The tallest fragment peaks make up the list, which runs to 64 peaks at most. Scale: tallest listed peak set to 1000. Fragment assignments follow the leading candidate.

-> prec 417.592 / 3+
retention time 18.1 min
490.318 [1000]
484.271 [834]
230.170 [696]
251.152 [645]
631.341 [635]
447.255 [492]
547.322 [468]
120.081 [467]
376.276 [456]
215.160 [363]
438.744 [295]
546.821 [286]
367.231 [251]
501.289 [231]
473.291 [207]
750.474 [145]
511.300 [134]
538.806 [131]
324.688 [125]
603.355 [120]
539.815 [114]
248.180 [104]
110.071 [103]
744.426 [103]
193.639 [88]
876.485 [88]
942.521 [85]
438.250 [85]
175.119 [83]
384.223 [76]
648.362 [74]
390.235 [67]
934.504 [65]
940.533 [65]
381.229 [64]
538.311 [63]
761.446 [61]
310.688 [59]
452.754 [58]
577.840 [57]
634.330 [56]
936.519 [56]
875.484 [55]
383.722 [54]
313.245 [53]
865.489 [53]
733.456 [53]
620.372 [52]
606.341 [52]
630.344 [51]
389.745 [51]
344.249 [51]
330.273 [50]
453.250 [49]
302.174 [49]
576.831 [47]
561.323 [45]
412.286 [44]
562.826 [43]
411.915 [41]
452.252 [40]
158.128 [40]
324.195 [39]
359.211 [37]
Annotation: 376.276 [y1+ +K[+229.1629]] | 490.318 [y2+ +N] | 511.300 [b3+ +[+229.1629]-AVE[-18.0106]] | 648.362 [b4+ +H] | 324.688 [b4++] | 761.446 [b5+ +I] | 381.229 [b5++] | 875.484 [b6+ +N] | 438.250 [b6++] | 473.291 [y2-NH3+] | 620.372 [a4+] | 733.456 [a5+] | 411.915 [parent-NH3+++] | 110.071 [imm(H)] | 230.170 [whole tag]
Leading candidate: [+229.1629]-AVE[-18.0106]HINK[+229.1629]
Est. probability: 85%
Alternatives: none
Modified residues: a TMT 6/10/11-plex tag on the N-terminus, dehydration on E3 and a TMT 6/10/11-plex tag on K7 | Intensity explained: 30% | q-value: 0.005 | Protein's organism: Homo sapiens | Observed mass: 1249.754 Da | Order not shown by the fragments: A1-E3

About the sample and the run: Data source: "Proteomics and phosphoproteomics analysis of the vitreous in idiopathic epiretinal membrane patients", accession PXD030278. The material is from Homo sapiens. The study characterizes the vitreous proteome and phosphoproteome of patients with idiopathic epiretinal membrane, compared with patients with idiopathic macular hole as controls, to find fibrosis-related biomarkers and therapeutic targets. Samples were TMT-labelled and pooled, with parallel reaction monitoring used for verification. Conditions of this sample: material: vitreous humor. Proteins were subjected to digestion with trypsin. Instrument: Orbitrap Exploris 480 (fragmentation by HCD).